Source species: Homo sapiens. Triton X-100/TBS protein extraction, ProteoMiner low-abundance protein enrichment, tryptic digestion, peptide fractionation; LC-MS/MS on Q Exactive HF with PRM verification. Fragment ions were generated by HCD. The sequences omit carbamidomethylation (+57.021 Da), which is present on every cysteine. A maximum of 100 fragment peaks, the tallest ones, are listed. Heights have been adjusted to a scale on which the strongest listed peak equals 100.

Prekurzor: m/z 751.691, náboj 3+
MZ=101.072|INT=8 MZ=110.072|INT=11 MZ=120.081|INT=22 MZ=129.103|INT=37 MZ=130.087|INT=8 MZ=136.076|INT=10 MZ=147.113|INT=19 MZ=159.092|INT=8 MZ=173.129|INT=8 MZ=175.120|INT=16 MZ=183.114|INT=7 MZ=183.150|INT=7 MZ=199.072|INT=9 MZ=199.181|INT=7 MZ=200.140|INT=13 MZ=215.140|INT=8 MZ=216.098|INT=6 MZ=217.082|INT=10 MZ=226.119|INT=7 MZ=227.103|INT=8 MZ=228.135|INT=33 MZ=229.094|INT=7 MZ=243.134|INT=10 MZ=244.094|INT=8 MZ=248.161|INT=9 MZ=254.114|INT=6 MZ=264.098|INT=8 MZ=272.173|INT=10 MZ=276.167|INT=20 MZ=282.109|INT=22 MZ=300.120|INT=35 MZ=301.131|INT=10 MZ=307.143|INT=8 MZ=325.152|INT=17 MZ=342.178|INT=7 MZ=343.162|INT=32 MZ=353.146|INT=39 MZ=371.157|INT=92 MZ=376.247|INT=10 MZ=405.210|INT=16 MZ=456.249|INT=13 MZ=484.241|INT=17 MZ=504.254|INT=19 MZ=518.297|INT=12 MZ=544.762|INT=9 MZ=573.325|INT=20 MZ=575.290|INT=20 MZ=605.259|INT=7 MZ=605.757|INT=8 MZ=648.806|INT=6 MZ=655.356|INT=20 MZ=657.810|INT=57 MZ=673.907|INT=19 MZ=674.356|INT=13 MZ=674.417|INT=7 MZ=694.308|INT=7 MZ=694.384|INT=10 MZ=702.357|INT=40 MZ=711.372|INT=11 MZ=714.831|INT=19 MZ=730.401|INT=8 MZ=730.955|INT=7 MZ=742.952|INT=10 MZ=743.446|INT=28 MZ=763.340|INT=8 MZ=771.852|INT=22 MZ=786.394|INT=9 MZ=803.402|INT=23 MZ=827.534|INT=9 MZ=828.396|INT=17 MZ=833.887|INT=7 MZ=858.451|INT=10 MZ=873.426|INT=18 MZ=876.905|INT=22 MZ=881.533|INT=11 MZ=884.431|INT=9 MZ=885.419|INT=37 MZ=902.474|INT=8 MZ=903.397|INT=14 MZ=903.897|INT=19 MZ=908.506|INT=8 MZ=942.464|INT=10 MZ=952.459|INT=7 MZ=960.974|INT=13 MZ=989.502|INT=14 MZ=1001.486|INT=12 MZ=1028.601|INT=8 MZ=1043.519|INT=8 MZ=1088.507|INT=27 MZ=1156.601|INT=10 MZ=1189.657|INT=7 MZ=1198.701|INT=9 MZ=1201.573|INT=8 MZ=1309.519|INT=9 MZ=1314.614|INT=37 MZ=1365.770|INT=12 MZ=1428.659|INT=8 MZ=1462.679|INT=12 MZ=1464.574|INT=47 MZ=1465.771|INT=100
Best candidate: (pyro)-QSTAINLNNPESQSMHLETR
Match probability: 99%
Mods: cyclisation to pyroglutamate on the N-terminus; Molecular formula: C92H149N29O35S; Theoretical neutral mass: 2252.0492 Da; Matched intensity: 41%; Backbone bonds with an ion: 17 of 19; Protein match: Eukaryotic translation initiation factor 3 subunit A (EIF3A, Q14152); Species: Homo sapiens; Residues whose order the peaks leave open: Q1-S2, P10-E11
Interpreted peaks: b(4)+ = 371.157, y(11)++ = 657.810, b(4)-H2O+ = 353.146, y(11)+ = 1314.614, y(15)++ = 885.419, b(3)+ = 300.120, a(4)+ = 343.162, b(3)-H2O+ = 282.109, y(13)++ = 771.852, y(15)-NH3++ = 876.905, y(2)+ = 276.167, y(5)+ = 655.356, y(12)++ = 714.831, y(7)+ = 873.426, b(5)+ = 484.241, y(14)++ = 828.396, y(1)+ = 175.120, y(3)+ = 405.210, a(5)+ = 456.249, y(4)+ = 518.297, y(8)+ = 1001.486, immonium H = 110.072, b(7)+ = 711.372, y(6)+ = 786.394, b(2)+ = 199.072, y(9)++ = 544.762, y(12)+ = 1428.659, y(13)-NH3++ = 763.340, immonium Q = 101.072, NLN internal = 342.178, y(11)-H2O++ = 648.806